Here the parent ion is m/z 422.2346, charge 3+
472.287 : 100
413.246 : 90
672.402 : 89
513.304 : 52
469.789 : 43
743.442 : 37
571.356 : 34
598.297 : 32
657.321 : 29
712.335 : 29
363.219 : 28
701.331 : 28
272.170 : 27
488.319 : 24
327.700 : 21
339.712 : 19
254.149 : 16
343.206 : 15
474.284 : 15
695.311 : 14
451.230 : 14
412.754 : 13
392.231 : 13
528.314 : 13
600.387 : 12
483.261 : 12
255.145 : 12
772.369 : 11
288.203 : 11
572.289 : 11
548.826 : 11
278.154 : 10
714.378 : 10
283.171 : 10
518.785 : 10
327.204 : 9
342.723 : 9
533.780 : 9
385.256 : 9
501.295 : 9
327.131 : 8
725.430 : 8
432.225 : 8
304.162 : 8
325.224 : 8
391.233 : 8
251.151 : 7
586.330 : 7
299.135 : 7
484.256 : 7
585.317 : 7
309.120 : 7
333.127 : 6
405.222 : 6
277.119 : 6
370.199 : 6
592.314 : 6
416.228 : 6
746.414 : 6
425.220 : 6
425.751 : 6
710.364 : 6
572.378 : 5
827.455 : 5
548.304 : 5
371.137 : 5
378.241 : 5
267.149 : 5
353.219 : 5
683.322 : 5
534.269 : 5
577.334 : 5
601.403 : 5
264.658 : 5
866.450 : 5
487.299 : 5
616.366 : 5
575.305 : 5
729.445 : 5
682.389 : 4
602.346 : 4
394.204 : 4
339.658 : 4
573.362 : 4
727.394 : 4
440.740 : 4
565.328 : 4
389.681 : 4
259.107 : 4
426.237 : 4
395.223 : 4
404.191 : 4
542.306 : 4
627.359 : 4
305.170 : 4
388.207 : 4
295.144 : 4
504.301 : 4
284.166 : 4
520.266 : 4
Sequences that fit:
1. (-17.03)-QGASLFIHRPR - 99%
Chemical formula: C57H89N19O14 | Precursor mass error: -1.3 ppm | Explained intensity: 24% | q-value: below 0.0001 | Residues whose order the peaks leave open: H8-R9, P10-R11
What each peak is: 272.170 = y2 +PR, 565.328 = y4 +HR, 283.171 = y4^2+, 339.712 = y5^2+ +I, 413.246 = y6^2+ +F, 469.789 = y7^2+ +L, 513.304 = y8^2+ +S, 548.826 = y9^2+ +A, 577.334 = y10^2+ +G, 327.131 = b4, 255.145 = y2-NH3, 548.304 = y4-NH3, 504.301 = y8-H2O^2+, 309.120 = b4-H2O, 299.135 = a4, 416.228 = precursor-H2O^3+

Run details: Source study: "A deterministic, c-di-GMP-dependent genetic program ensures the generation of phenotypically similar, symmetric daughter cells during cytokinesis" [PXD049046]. Origin (species): Myxococcus xanthus. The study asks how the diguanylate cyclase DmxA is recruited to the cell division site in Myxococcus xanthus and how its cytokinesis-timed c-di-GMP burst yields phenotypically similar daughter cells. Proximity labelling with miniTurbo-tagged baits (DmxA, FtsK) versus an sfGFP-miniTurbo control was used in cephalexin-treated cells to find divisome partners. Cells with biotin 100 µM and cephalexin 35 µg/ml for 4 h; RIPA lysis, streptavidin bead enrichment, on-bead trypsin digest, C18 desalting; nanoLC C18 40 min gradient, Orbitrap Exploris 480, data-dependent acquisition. Experimental condition: material: cells; treatment: biotin 100 µM and cephalexin 35 µg/ml; time: 4 h; medium: 1% CTT liquid medium; extract: streptavidin enrichment of biotinylated proteins, on-bead tryptic digest. Cleaved with trypsin. The instrument was Orbitrap Exploris 480, and the fragmentation method was HCD.